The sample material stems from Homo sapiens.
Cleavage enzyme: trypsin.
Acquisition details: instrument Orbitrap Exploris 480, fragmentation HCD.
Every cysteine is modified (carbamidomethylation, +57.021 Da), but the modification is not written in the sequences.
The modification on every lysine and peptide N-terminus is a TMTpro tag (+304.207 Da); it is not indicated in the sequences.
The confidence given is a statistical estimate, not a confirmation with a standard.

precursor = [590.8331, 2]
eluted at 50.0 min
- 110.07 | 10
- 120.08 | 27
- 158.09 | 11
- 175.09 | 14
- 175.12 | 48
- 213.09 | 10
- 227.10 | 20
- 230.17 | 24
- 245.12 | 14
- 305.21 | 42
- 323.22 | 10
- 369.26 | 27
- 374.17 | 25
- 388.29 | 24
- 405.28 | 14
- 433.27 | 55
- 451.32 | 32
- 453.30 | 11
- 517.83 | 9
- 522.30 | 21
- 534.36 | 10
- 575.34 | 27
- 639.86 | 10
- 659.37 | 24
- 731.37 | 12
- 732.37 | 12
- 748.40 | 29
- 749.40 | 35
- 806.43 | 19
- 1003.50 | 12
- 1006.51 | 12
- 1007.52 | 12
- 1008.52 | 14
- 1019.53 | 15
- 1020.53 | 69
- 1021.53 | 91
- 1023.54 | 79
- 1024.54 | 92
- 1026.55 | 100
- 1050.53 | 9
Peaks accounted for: y1+ +R 175.12, y4+ +FIS 522.30, y6+ +PQ[Deamidated] 748.40, b1+ +Q 433.27, b3+ +PQ[Deamidated] 659.37, b4+ +F 806.43, y1-NH3+ 158.09, y2-NH3+ 245.12, y6-NH3+ 731.37, a1+ 405.28, int(PQ[Deamidated]F) 374.17, Imm-F 120.08, cleaved tag 305.21
Assignment: QPQ[Deamidated]FISR
Chance of being right: 95%
Theoretical neutral mass: 1179.6573 Da
Bond coverage: 4 of 6
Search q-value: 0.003